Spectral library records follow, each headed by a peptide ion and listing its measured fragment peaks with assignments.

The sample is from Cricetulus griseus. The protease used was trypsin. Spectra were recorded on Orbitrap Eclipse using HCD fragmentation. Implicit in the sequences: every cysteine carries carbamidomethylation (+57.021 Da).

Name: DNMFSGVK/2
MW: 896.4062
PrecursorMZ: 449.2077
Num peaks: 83
98.787 3
101.071 8
102.055 14
104.053 7 immonium M
110.071 18
111.955 3
120.080 63 immonium F
120.090 5
129.102 28 y1-H2O
130.086 20 y1-NH3
136.076 15
143.118 6
147.112 38 y1
157.133 14
169.132 4
175.119 16
183.149 6
185.056 14
185.091 3
185.128 9
186.123 5
195.041 7
197.129 18
199.180 3
201.123 4
202.082 7 a2
204.133 6
207.112 5
211.144 6
212.066 7 b2-H2O
212.177 3
213.050 7 b2-NH3
215.139 7
218.150 9
225.123 5
227.102 7
230.076 37 b2
246.180 5 y2
251.121 4
268.092 10
303.202 9 y3
317.219 4
320.133 6
322.186 7
323.682 3
326.078 5
339.165 4
344.091 15 b3-NH3
355.159 6
363.023 4
363.206 7
365.217 10
375.173 4
390.233 36 y4
391.196 6 int. FSGV
392.731 100
407.702 3
416.698 4
468.298 7
469.045 4
472.242 6
476.261 4
492.295 11
514.767 4
529.271 9
536.312 4
537.301 30 y5
542.257 6
555.330 4
558.361 8
581.320 5
598.371 5
621.326 5
622.331 14
626.360 11
656.300 6
668.343 26 y6
687.401 14
712.304 7
751.394 13
765.362 6 y7-NH3
783.353 5
784.456 38
Certainty: confident